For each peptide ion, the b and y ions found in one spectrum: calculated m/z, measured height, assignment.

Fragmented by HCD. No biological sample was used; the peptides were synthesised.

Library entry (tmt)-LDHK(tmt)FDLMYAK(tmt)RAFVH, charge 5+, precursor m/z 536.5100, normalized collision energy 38
156.0768:100 y1
255.1452:5 y2
298.1737:35 b3++
318.2042:25 b4+++
343.2543:6 b1
367.2270:5 b5+++
402.2136:2 y3
405.5693:88 b6+++
407.5749:1 y8+++
443.2640:8 b7+++
451.2551:2 y9+++
458.2812:81 b2
476.8026:22 b4++
486.9442:2 b8+++
488.9497:8 y10+++
493.8085:1 y6++
529.3270:8 y7++
550.3369:2 b5++
595.3401:7 b3
607.8503:66 b6++
610.8587:33 y8++
664.3923:18 b7++
676.3790:32 y9++
695.4008:13 y13+++
729.9126:4 b8++
732.9210:22 y10++
790.4344:17 y11++
863.9687:15 y12++

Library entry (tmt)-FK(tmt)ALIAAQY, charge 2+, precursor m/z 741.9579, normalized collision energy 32
182.0812:2 y1
310.1397:6 y2
377.2386:2 b1
381.1768:3 y3
459.8125:54 b4++
516.3545:68 b5++
551.8730:100 b6++
587.3916:85 b7++
651.4209:70 b8++
734.4965:7 b2
805.5336:10 b3
918.6177:25 b4
1031.7018:24 b5
1102.7389:29 b6
1106.6771:3 y8
1173.7760:27 b7
1301.8346:2 b8

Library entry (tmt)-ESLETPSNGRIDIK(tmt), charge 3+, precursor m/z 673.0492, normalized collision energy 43
359.2128:61 b1
376.2757:100 y1
437.2896:3 y5++
446.2448:60 b2
465.8003:5 y6++
489.3598:86 y2
522.8218:2 y7++
559.3289:41 b3
604.3867:36 y3
614.8642:14 y9++
650.8384:9 b10++
665.3880:11 y10++
688.3715:70 b4
717.4708:17 y4
729.9093:5 y11++
764.8939:24 b12++
786.4514:4 y12++
789.4192:32 b5
829.9673:7 y13++
973.5040:5 b7
1087.5469:3 b8
1144.5684:2 b9
1228.7211:7 y9
1329.7688:3 y10

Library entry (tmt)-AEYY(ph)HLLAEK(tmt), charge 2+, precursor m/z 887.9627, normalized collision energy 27
301.2073:44 b1
376.2757:100 y1
430.2499:62 b2
505.3183:61 y2
576.3555:83 y3
673.3414:11 y8++
689.4395:57 y4
802.5236:29 y5
836.3429:32 b4
939.5825:22 y6
973.4018:15 b5
1086.4858:28 b6
1182.6122:17 y7
1199.5699:34 b7
1270.6071:16 b8
1345.6754:20 y8
1399.6497:33 b9

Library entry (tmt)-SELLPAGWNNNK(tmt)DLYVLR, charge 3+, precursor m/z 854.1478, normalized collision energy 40
175.1190:45 y1
288.2030:8 y2
317.2022:20 b1
387.2714:6 y3
446.2448:100 b2
550.3348:6 y4
559.3289:92 b3
568.3555:1 y7++
625.3770:2 y8++
663.4188:48 y5
672.4130:60 b4
682.3984:2 y9++
739.4199:1 y10++
769.4657:3 b5
778.4457:6 y6
840.5028:6 b6
860.9703:1 y12++
896.4888:1 y13++
897.5243:10 b7
945.0152:5 y14++
949.5123:4 b13++
1083.6036:2 b8
1135.7036:1 y7
1249.7466:1 y8
1363.7896:1 y9
1477.8324:2 y10
1889.0231:2 y14

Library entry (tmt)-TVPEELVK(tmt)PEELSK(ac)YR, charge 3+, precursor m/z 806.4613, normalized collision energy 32
175.1190:20 y1
331.2179:48 b1
338.1823:2 y2
430.2863:69 b2
508.2878:3 y3
532.2745:2 y8++
595.3198:4 y4
656.3817:12 b4
677.9210:100 b8++
708.4039:13 y5
710.9035:28 y9++
760.4377:14 y10++
785.4243:32 b5
790.9686:14 b10++
816.9797:24 y11++
837.4465:12 y6
855.4899:22 b11++
881.5010:15 y12++
898.5083:13 b6
912.0320:8 b12++
955.5480:10 b13++
966.4891:4 y7
994.5487:88 y14++
997.5767:10 b7
1040.6007:10 b14++
1044.0829:16 y15++
1063.5419:71 y8
1122.1324:14 b15++
1420.7998:8 y9

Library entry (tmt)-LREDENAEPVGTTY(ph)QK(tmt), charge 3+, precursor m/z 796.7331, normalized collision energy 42
250.1813:5 b2++
314.7026:6 b3++
343.2543:12 b1
372.2161:83 b4++
376.2757:98 y1
424.7095:4 y4++
436.7374:30 b5++
493.7589:97 b6++
499.3554:7 b2
504.3343:72 y2
529.2774:51 b7++
593.7987:100 b8++
628.3979:7 b3
642.3251:53 b9++
691.8593:4 b10++
720.3701:3 b11++
743.4249:35 b4
747.3640:37 y3
848.4117:25 y4
872.4675:12 b5
949.4594:11 y5
986.5104:27 b6
1006.4808:37 y6
1057.5476:18 b7
1186.5901:35 b8
1202.6019:9 y8